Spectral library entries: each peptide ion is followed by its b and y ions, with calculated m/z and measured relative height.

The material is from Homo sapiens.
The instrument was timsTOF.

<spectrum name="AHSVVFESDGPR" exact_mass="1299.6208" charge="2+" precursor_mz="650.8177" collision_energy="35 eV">
<mz_array>329.193 494.272 531.252 660.295 807.363 906.432 1005.500 1092.532</mz_array>
<intensity_array>60 18 40 41 46 100 59 25</intensity_array>
<assignment>"y3" "b5" "y5" "y6" "y7" "y8" "y9" "y10"</assignment>
</spectrum>

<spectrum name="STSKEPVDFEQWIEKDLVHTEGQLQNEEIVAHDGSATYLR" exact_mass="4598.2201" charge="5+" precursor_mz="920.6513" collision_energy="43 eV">
<mz_array>404.214 510.249 533.257 545.767 595.302 623.351 624.791 710.383 717.830 767.405 837.908 844.405 882.432 901.937 958.479 991.473 1019.490 1022.508 1051.019 1120.516 1135.060 1248.574 1584.760</mz_array>
<intensity_array>49 46 67 86 45 35 100 37 49 31 7 42 50 22 53 37 12 33 34 44 31 44 12</intensity_array>
<assignment>"b4" "y9++" "b5" "y10++" "y11++" "y5" "b11++" "y6" "b12++" "y7" "y15++" "b8" "y8" "y16++" "y17++" "b9" "y9" "y18++" "y19++" "b10" "b19++" "b11" "b27++"</assignment>
</spectrum>

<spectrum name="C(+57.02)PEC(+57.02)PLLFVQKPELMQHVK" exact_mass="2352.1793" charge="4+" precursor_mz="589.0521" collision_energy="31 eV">
<mz_array>491.263 547.164 644.217 735.368 757.301 798.950 870.385 981.519</mz_array>
<intensity_array>14 80 48 100 51 96 26 94</intensity_array>
<assignment>"y8++" "b4" "b5" "b12++" "b6" "y13++" "b7" "y8"</assignment>
</spectrum>

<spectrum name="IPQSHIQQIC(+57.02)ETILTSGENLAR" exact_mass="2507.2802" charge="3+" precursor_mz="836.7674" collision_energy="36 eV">
<mz_array>359.240 402.722 426.235 466.751 473.283 480.759 523.293 563.294 587.825 602.326 603.308 652.346 659.347 667.830 676.378 718.354 746.379 774.896 804.436 831.438 847.427 881.961 916.962 932.495 960.511 1045.579 1073.595 1132.073 1149.579 1174.643 1205.609 1303.685 1435.700 1463.716</mz_array>
<intensity_array>16 18 3 34 49 33 32 22 29 19 55 38 100 27 69 85 85 77 20 51 99 28 24 31 70 31 15 10 23 16 15 14 10 30</intensity_array>
<assignment>"y3" "b7++" "b4" "b8++" "y4" "y9++" "b9++" "b5" "y11++" "y5" "b10++" "y12++" "y6" "b11++" "b6" "b12++" "y7" "b13++" "b7" "b14++" "y8" "b15++" "y16++" "b8" "y9" "b9" "y10" "b20++" "y20++" "y11" "b10" "y12" "b12" "y13"</assignment>
</spectrum>

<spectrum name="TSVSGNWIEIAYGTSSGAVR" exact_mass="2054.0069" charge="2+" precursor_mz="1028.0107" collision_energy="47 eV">
<mz_array>288.155 489.278 546.252 576.310 732.331 734.379 845.415 897.442 968.480 974.458 1081.564 1087.542 1210.606 1323.690</mz_array>
<intensity_array>46 90 19 20 68 94 36 100 36 58 97 55 39 64</intensity_array>
<assignment>"b3" "y5" "b6" "y6" "b7" "y8" "b8" "y9" "y10" "b9" "y11" "b10" "y12" "y13"</assignment>
</spectrum>

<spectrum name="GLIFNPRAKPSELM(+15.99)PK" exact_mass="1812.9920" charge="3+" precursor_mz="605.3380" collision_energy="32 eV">
<mz_array>244.166 317.167 391.201 409.210 504.285 633.328 785.924 869.499</mz_array>
<intensity_array>53 72 100 70 62 34 69 78</intensity_array>
<assignment>"y2" "y5++" "y3" "y7++" "y4" "y5" "b14++" "b8"</assignment>
</spectrum>

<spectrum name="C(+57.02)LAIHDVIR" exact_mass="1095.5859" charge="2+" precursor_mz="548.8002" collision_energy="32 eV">
<mz_array>274.122 288.203 345.159 387.271 502.298 639.357 710.329 752.441 809.397 823.478 922.482 936.562</mz_array>
<intensity_array>62 30 47 97 38 100 26 56 18 42 17 17</intensity_array>
<assignment>"b2" "y2" "b3" "y3" "y4" "y5" "b6" "y6" "b7" "y7" "b8" "y8"</assignment>
</spectrum>

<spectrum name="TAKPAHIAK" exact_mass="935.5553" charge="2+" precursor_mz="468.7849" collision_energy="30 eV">
<mz_array>218.150 398.240 468.293 469.277 606.336 636.383 719.420 764.478</mz_array>
<intensity_array>100 58 68 53 85 64 42 49</intensity_array>
<assignment>"y2" "b4" "y4" "b5" "b6" "y6" "b7" "y7"</assignment>
</spectrum>

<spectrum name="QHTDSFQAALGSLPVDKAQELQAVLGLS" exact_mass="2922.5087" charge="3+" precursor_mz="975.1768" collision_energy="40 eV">
<mz_array>389.239 488.308 559.345 622.289 678.831 844.358 913.007 915.396 986.433 998.000 1183.093 1218.611 1268.146 1356.654 1567.869</mz_array>
<intensity_array>59 49 38 100 63 14 47 55 38 61 42 52 46 46 47</intensity_array>
<assignment>"y4" "y5" "y6" "b12++" "b13++" "b7" "y18++" "b8" "b9" "b19++" "b22++" "b23++" "b24++" "b13" "y15"</assignment>
</spectrum>

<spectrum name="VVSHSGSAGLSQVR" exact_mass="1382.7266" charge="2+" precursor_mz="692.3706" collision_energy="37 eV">
<mz_array>489.278 510.267 567.289 654.321 659.383 725.358 730.421 782.379 817.453 874.474 961.506 1098.565 1185.597 1209.622</mz_array>
<intensity_array>32 100 29 60 52 9 75 10 58 89 60 59 66 38</intensity_array>
<assignment>"y4" "b5" "b6" "b7" "y6" "b8" "y7" "b9" "y8" "y9" "y10" "y11" "y12" "b13"</assignment>
</spectrum>

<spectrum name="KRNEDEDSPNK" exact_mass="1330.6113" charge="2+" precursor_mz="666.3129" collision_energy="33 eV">
<mz_array>445.241 560.267 643.316 689.310 772.358 804.337 887.385 974.417 1203.524</mz_array>
<intensity_array>61 20 49 36 22 16 100 30 32</intensity_array>
<assignment>"y4" "y5" "b5" "y6" "b6" "y7" "b7" "b8" "y10"</assignment>
</spectrum>